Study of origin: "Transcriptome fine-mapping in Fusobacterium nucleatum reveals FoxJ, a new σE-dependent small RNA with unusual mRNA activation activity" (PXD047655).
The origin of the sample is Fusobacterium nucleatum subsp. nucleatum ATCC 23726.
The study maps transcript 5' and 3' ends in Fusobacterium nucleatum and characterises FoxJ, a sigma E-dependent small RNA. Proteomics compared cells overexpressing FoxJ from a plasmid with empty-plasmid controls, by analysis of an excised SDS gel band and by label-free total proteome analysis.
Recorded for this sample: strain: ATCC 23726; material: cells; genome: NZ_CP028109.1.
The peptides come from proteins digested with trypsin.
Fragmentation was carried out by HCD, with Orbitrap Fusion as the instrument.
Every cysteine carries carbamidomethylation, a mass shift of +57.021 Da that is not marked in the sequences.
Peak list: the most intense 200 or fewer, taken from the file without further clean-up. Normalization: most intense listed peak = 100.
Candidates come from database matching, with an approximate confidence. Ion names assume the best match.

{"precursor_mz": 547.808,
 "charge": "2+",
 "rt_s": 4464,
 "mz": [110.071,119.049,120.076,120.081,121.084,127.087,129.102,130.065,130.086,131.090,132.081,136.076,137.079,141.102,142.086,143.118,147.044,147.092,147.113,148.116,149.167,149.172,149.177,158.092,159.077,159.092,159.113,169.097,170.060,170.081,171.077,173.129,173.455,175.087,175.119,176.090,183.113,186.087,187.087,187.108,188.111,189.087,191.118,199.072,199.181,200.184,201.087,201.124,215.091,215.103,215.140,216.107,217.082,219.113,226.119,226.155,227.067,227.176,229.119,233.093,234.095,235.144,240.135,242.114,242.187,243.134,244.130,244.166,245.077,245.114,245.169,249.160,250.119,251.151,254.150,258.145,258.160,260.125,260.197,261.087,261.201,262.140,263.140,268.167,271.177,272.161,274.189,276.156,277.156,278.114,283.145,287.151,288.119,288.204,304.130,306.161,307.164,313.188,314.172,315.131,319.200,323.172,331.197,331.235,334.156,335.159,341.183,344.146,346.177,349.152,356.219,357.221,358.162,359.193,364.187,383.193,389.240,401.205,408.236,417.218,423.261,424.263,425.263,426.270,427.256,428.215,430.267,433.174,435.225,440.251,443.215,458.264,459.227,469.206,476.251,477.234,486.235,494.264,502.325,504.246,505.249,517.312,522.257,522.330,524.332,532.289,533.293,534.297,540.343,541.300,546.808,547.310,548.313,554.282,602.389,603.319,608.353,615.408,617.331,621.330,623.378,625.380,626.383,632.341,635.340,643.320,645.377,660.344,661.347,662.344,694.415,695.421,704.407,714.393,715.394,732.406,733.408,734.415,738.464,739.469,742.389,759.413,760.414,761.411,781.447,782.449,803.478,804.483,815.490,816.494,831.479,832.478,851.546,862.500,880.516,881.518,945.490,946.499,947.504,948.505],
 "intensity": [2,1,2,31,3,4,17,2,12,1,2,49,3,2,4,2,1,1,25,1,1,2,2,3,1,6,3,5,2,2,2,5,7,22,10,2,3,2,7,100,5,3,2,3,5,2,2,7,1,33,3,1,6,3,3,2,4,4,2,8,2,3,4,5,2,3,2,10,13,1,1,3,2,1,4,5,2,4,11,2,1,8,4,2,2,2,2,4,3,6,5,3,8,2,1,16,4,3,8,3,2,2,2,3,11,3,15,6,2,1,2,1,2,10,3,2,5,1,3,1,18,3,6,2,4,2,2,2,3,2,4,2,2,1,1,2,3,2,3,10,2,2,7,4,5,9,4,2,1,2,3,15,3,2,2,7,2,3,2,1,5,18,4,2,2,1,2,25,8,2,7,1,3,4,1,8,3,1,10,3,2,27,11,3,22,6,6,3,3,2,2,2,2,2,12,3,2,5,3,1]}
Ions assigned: y1 +K at 147.113 | y2 +I at 260.197 | y3 +Y at 423.261 | y4 +V at 522.330 | y5 +T at 623.378 | y6 +A at 694.415 | y7 +S at 781.447 | y8 +V at 880.516 | b2 +DV at 215.103 | b3 +V at 314.172 | b4 +S at 401.205 | y1-H2O at 129.102 | y1-NH3 at 130.086 | y2-H2O at 242.187 | y8-H2O at 862.500 | b4-H2O at 383.193 | a2 at 187.108 | internal-VSA-H2O at 240.135 | internal-SAT-H2O at 242.114 | internal-ATV-H2O at 254.150 | internal-VSA at 258.145 | internal-SAT at 260.125 | internal-ATV at 272.161 | internal-TVY-H2O at 346.177 | internal-VSAT at 359.193 | internal-TVY at 364.187 | internal-ATVY at 435.225 | Y immonium at 136.076 | y1-NH3 M+1 at 131.090 | Y immonium M+1 at 137.079 | y1 M+1 at 148.116 | a2 M+1 at 188.111 | b2 M+1 at 216.107 | y2 M+1 at 261.201 | y3 M+1 at 424.263 | y6 M+1 at 695.421 | y7 M+1 at 782.449 | y8 M+1 at 881.518
Match: DVVSATVYIK (prob. 0.99)
Monoisotopic mass: 1093.6019 Da | Matched intensity: 37% | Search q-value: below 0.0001 | Protein match: Putative endoribonuclease L-PSP (HMPREF0397_1224, D5RDD9) | Residues the ladder does not order: D1-V2
Probable second peptide in the scan: EDILTVHLR, 2+, precursor 548.31. Ions: y1 at 175.119 | b2 at 245.077 | y2 at 288.204 | b3 at 358.162 | y3 at 425.263 | y4 at 524.332 | y5 at 625.380 | y6 at 738.464 | y7 at 851.546